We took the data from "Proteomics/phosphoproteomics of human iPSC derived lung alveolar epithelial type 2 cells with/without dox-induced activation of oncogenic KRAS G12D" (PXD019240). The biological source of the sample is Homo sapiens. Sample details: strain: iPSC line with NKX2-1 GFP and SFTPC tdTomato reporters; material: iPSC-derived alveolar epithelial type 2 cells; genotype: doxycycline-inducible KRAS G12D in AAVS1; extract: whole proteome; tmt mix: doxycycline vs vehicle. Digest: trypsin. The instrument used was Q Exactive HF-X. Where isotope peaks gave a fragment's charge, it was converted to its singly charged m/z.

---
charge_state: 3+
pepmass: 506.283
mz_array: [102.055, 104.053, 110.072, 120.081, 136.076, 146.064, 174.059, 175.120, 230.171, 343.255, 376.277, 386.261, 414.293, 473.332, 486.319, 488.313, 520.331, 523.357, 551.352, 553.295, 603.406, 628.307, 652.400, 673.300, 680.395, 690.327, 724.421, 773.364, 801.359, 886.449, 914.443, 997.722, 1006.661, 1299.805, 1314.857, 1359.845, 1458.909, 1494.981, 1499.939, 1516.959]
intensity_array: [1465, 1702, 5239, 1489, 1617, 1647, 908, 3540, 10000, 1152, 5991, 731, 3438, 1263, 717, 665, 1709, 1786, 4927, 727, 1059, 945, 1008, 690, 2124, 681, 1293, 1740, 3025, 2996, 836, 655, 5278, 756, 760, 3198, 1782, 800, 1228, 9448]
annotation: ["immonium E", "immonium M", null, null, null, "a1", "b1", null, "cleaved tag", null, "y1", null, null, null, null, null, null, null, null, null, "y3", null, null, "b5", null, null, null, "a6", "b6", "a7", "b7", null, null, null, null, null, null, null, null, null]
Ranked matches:
1. (+42.01)-MVDREQLVQK(+229.16) | 99%
Molecular formula: C62[13C]4H114N17[15N]O20S
Matched intensity: 35%
Backbone bonds with an ion: 5 of 9
Protein match: 14-3-3 protein gamma (YWHAG, P61981)
Residues: 1-10
Organism: Homo sapiens
Observed mass: 1515.827 Da
Order taken from the database: V2-E5, V8-Q9